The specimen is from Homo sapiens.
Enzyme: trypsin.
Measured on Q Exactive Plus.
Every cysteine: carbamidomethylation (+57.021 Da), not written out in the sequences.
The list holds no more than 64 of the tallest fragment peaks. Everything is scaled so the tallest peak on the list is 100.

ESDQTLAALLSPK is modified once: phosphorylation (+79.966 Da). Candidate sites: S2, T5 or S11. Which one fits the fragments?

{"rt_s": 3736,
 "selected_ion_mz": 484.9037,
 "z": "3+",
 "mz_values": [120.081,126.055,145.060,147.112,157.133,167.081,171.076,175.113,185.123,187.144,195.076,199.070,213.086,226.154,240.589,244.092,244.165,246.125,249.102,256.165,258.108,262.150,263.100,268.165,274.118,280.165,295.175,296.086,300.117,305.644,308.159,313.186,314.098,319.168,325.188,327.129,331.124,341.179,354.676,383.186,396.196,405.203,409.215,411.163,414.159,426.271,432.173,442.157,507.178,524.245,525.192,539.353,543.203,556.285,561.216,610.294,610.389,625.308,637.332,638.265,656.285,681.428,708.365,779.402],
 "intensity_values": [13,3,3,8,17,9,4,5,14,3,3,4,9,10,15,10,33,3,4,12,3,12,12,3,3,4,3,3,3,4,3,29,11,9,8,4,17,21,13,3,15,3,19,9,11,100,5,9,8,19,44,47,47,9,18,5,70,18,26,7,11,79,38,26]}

The ion evidence from y5 at 637.332, y6 at 708.365 and y7 at 779.402 matches a modified S11 and not a modification on T5. The site that agrees with y5 at 637.332, y6 at 708.365 and y7 at 779.402 is S11 and not S2. Site: S11. Peptide: ESDQTLAALLS[Phospho]PK.

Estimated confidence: near certain, 99%
Ions assigned: 147.112 (y1) | 199.070 (b2-18) | 226.154 (y2-18) | 244.092 (int. DQ) | 244.165 (y2) | 256.165 (int. LAA) | 313.186 (y3-98) | 314.098 (b3-18) | 319.168 (y5^2+) | 331.124 (int. SDQ) | 411.163 (y3) | 426.271 (y4-98) | 432.173 (int. SDQT) | 442.157 (b4-18) | 524.245 (y4) | 539.353 (y5-98) | 543.203 (b5-18) | 561.216 (b5) | 610.294 (y11-17^2+) | 610.389 (y6-98) | 637.332 (y5) | 656.285 (b6-18) | 681.428 (y7-98) | 708.365 (y6) | 779.402 (y7)